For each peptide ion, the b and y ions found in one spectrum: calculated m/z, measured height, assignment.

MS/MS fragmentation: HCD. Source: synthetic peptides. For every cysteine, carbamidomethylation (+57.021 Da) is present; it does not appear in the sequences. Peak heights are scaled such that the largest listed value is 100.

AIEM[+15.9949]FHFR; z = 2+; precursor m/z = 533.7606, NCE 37
  Mz:175.119; rel:78.0; label:y(1)
  Mz:185.128; rel:73.2; label:b(2)
  Mz:303.661; rel:9.8; label:y(4)(2+)
  Mz:314.171; rel:17.1; label:b(3)
  Mz:322.187; rel:87.8; label:y(2)
  Mz:377.179; rel:12.2; label:y(5)(2+)
  Mz:441.700; rel:14.6; label:y(6)(2+)
  Mz:459.246; rel:75.6; label:y(3)
  Mz:461.206; rel:4.9; label:b(4)
  Mz:498.242; rel:7.3; label:y(7)(2+)
  Mz:606.315; rel:100.0; label:y(4)
  Mz:753.350; rel:29.3; label:y(5)
  Mz:882.393; rel:58.5; label:y(6)

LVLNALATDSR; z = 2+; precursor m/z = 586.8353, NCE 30
  Mz:175.119; rel:19.0; label:y(1)
  Mz:213.160; rel:90.0; label:b(2)
  Mz:262.151; rel:46.0; label:y(2)
  Mz:326.244; rel:10.0; label:b(3)
  Mz:377.178; rel:5.0; label:y(3)
  Mz:424.217; rel:2.0; label:y(8)(2+)
  Mz:440.287; rel:8.0; label:b(4)
  Mz:478.226; rel:23.0; label:y(4)
  Mz:480.759; rel:5.0; label:y(9)(2+)
  Mz:511.324; rel:16.0; label:b(5)
  Mz:549.263; rel:78.0; label:y(5)
  Mz:662.347; rel:76.0; label:y(6)
  Mz:733.384; rel:53.0; label:y(7)
  Mz:847.427; rel:81.0; label:y(8)
  Mz:960.511; rel:100.0; label:y(9)

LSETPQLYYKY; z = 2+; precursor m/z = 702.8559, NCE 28
  Mz:182.081; rel:6.0; label:y(1)
  Mz:201.123; rel:33.0; label:b(2)
  Mz:310.176; rel:31.0; label:y(2)
  Mz:330.166; rel:11.0; label:b(3)
  Mz:431.214; rel:17.0; label:b(4)
  Mz:473.239; rel:16.0; label:y(3)
  Mz:487.753; rel:24.0; label:y(7)(2+)
  Mz:538.277; rel:7.0; label:y(8)(2+)
  Mz:636.303; rel:18.0; label:y(4)
  Mz:656.325; rel:5.0; label:b(6)
  Mz:749.387; rel:13.0; label:y(5)
  Mz:769.409; rel:5.0; label:b(7)
  Mz:877.445; rel:5.0; label:y(6)
  Mz:932.472; rel:5.0; label:b(8)
  Mz:974.498; rel:100.0; label:y(7)
  Mz:1075.546; rel:32.0; label:y(8)
  Mz:1095.536; rel:5.0; label:b(9)
  Mz:1204.589; rel:26.0; label:y(9)
  Mz:1291.620; rel:33.0; label:y(10)

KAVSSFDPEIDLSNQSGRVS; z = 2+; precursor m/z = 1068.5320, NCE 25
  Mz:299.208; rel:10.0; label:b(3)
  Mz:386.240; rel:5.0; label:b(4)
  Mz:418.241; rel:3.0; label:y(4)
  Mz:473.272; rel:5.0; label:b(5)
  Mz:505.273; rel:4.0; label:y(5)
  Mz:620.340; rel:11.0; label:b(6)
  Mz:633.331; rel:2.0; label:y(6)
  Mz:701.352; rel:3.0; label:y(13)(2+)
  Mz:735.367; rel:100.0; label:b(7)
  Mz:747.374; rel:3.0; label:y(7)
  Mz:834.406; rel:7.0; label:y(8)
  Mz:947.490; rel:19.0; label:y(9)
  Mz:961.463; rel:4.0; label:b(9)
  Mz:966.477; rel:6.0; label:b(18)(2+)
  Mz:968.966; rel:6.0; label:y(18)(2+)
  Mz:1004.485; rel:4.0; label:y(19)(2+)
  Mz:1016.011; rel:19.0; label:b(19)(2+)
  Mz:1062.517; rel:13.0; label:y(10)
  Mz:1074.547; rel:6.0; label:b(10)
  Mz:1175.601; rel:4.0; label:y(11)
  Mz:1189.573; rel:9.0; label:b(11)
  Mz:1302.658; rel:2.0; label:b(12)
  Mz:1401.697; rel:39.0; label:y(13)
  Mz:1516.724; rel:2.0; label:y(14)

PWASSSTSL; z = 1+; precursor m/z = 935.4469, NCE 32
  Mz:132.102; rel:1.0; label:y(1)
  Mz:219.134; rel:8.0; label:y(2)
  Mz:284.139; rel:100.0; label:b(2)
  Mz:320.182; rel:8.0; label:y(3)
  Mz:355.176; rel:77.0; label:b(3)
  Mz:407.214; rel:2.0; label:y(4)
  Mz:442.208; rel:34.0; label:b(4)
  Mz:529.241; rel:12.0; label:b(5)
  Mz:581.278; rel:10.0; label:y(6)
  Mz:616.273; rel:14.0; label:b(6)
  Mz:652.315; rel:20.0; label:y(7)
  Mz:717.320; rel:6.0; label:b(7)
  Mz:804.352; rel:5.0; label:b(8)
  Mz:838.394; rel:8.0; label:y(8)

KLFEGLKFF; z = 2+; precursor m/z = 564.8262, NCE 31
  Mz:166.086; rel:46.2; label:y(1)
  Mz:242.186; rel:42.3; label:b(2)
  Mz:313.155; rel:100.0; label:y(2)
  Mz:441.250; rel:42.3; label:y(3)
  Mz:482.287; rel:38.5; label:b(8)(2+)
  Mz:575.319; rel:30.8; label:b(5)
  Mz:688.403; rel:61.5; label:b(6)
  Mz:740.398; rel:30.8; label:y(6)
  Mz:816.498; rel:96.2; label:b(7)
  Mz:887.466; rel:76.9; label:y(7)

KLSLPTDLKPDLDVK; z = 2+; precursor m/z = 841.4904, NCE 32
  Mz:147.113; rel:26.0; label:y(1)
  Mz:242.186; rel:20.0; label:b(2)
  Mz:246.181; rel:67.0; label:y(2)
  Mz:329.218; rel:13.0; label:b(3)
  Mz:361.208; rel:12.0; label:y(3)
  Mz:442.302; rel:52.0; label:b(4)
  Mz:474.292; rel:26.0; label:y(4)
  Mz:539.355; rel:1.0; label:b(5)
  Mz:589.319; rel:3.0; label:y(5)
  Mz:604.848; rel:2.0; label:b(11)(2+)
  Mz:620.843; rel:33.0; label:y(11)(2+)
  Mz:640.403; rel:3.0; label:b(6)
  Mz:661.390; rel:2.0; label:b(12)(2+)
  Mz:677.385; rel:6.0; label:y(12)(2+)
  Mz:686.372; rel:96.0; label:y(6)
  Mz:718.903; rel:18.0; label:b(13)(2+)
  Mz:720.901; rel:11.0; label:y(13)(2+)
  Mz:755.430; rel:22.0; label:b(7)
  Mz:768.438; rel:10.0; label:b(14)(2+)
  Mz:777.443; rel:7.0; label:y(14)(2+)
  Mz:814.467; rel:18.0; label:y(7)
  Mz:868.514; rel:13.0; label:b(8)
  Mz:927.551; rel:26.0; label:y(8)
  Mz:1042.578; rel:8.0; label:y(9)
  Mz:1143.626; rel:9.0; label:y(10)
  Mz:1208.688; rel:8.0; label:b(11)
  Mz:1240.678; rel:100.0; label:y(11)
  Mz:1321.773; rel:2.0; label:b(12)
  Mz:1353.762; rel:7.0; label:y(12)
  Mz:1436.800; rel:13.0; label:b(13)
  Mz:1440.794; rel:14.0; label:y(13)
  Mz:1535.868; rel:2.0; label:b(14)
  Mz:1553.879; rel:4.0; label:y(14)

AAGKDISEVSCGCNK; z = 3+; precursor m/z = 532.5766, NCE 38
  Mz:131.081; rel:6.0; label:y(2)(2+)
  Mz:143.081; rel:18.0; label:b(2)
  Mz:147.113; rel:13.0; label:y(1)
  Mz:200.103; rel:2.0; label:b(3)
  Mz:261.156; rel:29.0; label:y(2)
  Mz:319.623; rel:12.0; label:y(5)(2+)
  Mz:328.198; rel:4.0; label:b(4)
  Mz:363.139; rel:3.0; label:y(6)(2+)
  Mz:421.186; rel:17.0; label:y(3)
  Mz:443.225; rel:17.0; label:b(5)
  Mz:478.208; rel:69.0; label:y(4)
  Mz:556.309; rel:19.0; label:b(6)
  Mz:577.252; rel:1.0; label:y(10)(2+)
  Mz:638.238; rel:42.0; label:y(5)
  Mz:643.341; rel:12.0; label:b(7)
  Mz:725.271; rel:100.0; label:y(6)
  Mz:772.384; rel:39.0; label:b(8)
  Mz:824.339; rel:15.0; label:y(7)
  Mz:953.382; rel:3.0; label:y(8)
  Mz:1040.414; rel:4.0; label:y(9)
  Mz:1268.525; rel:1.0; label:y(11)

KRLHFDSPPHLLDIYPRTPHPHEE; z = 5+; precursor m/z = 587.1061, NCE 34
  Mz:148.060; rel:44.0; label:y(1)
  Mz:268.177; rel:52.0; label:b(4)(2+)
  Mz:277.103; rel:4.0; label:y(2)
  Mz:285.203; rel:4.0; label:b(2)
  Mz:295.496; rel:3.0; label:b(7)(3+)
  Mz:341.711; rel:17.0; label:b(5)(2+)
  Mz:360.198; rel:7.0; label:b(9)(3+)
  Mz:399.224; rel:25.0; label:b(6)(2+)
  Mz:405.884; rel:66.0; label:b(10)(3+)
  Mz:414.162; rel:45.0; label:y(3)
  Mz:442.741; rel:92.0; label:b(7)(2+)
  Mz:443.579; rel:14.0; label:b(11)(3+)
  Mz:481.274; rel:4.0; label:b(12)(3+)
  Mz:491.267; rel:78.0; label:b(8)(2+)
  Mz:511.215; rel:98.0; label:y(4)
  Mz:519.616; rel:21.0; label:b(13)(3+)
  Mz:535.346; rel:24.0; label:b(4)
  Mz:539.793; rel:100.0; label:b(9)(2+)
  Mz:550.268; rel:17.0; label:y(9)(2+)
  Mz:608.323; rel:77.0; label:b(10)(2+)
  Mz:618.648; rel:5.0; label:y(15)(3+)
  Mz:631.799; rel:13.0; label:y(10)(2+)
  Mz:664.865; rel:16.0; label:b(11)(2+)
  Mz:683.350; rel:15.0; label:y(17)(3+)
  Mz:688.341; rel:23.0; label:y(11)(2+)
  Mz:696.050; rel:4.0; label:b(17)(3+)
  Mz:712.360; rel:7.0; label:y(18)(3+)
  Mz:721.407; rel:9.0; label:b(12)(2+)
  Mz:745.326; rel:4.0; label:y(6)
  Mz:745.855; rel:39.0; label:y(12)(2+)
  Mz:778.920; rel:13.0; label:b(13)(2+)
  Mz:797.442; rel:19.0; label:b(6)
  Mz:802.397; rel:44.0; label:y(13)(2+)
  Mz:807.769; rel:6.0; label:b(20)(3+)
  Mz:835.462; rel:4.0; label:b(14)(2+)
  Mz:858.939; rel:15.0; label:y(14)(2+)
  Mz:884.474; rel:7.0; label:b(7)
  Mz:975.995; rel:8.0; label:y(16)(2+)
  Mz:1099.528; rel:15.0; label:y(9)
  Mz:1262.591; rel:5.0; label:y(10)

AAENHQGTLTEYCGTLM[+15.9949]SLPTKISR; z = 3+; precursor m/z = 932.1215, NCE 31
  Mz:175.119; rel:17.6; label:y(1)
  Mz:262.151; rel:12.1; label:y(2)
  Mz:351.219; rel:14.3; label:y(6)(2+)
  Mz:375.235; rel:14.3; label:y(3)
  Mz:451.277; rel:4.4; label:y(8)(2+)
  Mz:503.330; rel:5.5; label:y(4)
  Mz:512.246; rel:4.4; label:b(10)(2+)
  Mz:523.226; rel:12.1; label:b(5)
  Mz:524.795; rel:6.6; label:y(9)(2+)
  Mz:576.768; rel:3.3; label:b(11)(2+)
  Mz:581.337; rel:3.3; label:y(10)(2+)
  Mz:651.284; rel:16.5; label:b(6)
  Mz:658.299; rel:4.4; label:b(12)(2+)
  Mz:701.430; rel:100.0; label:y(6)
  Mz:809.354; rel:13.2; label:b(8)
  Mz:814.515; rel:15.4; label:y(7)
  Mz:817.349; rel:4.4; label:b(15)(2+)
  Mz:901.547; rel:40.6; label:y(8)
  Mz:922.438; rel:12.1; label:b(9)
  Mz:1023.485; rel:5.5; label:b(10)
  Mz:1048.582; rel:19.8; label:y(9)
  Mz:1072.540; rel:6.6; label:y(19)(2+)
  Mz:1136.569; rel:5.5; label:y(20)(2+)
  Mz:1152.528; rel:15.4; label:b(11)
  Mz:1161.666; rel:5.5; label:y(10)
  Mz:1315.591; rel:14.3; label:b(12)
  Mz:1319.735; rel:5.5; label:y(12)

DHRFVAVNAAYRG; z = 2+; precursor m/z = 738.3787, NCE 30
  Mz:680.865; rel:100.0; label:y(12)(2+)
  Mz:700.863; rel:1.0; label:b(12)(2+)
  Mz:821.426; rel:1.0; label:y(8)
  Mz:920.495; rel:1.0; label:y(9)
  Mz:1067.563; rel:3.0; label:y(10)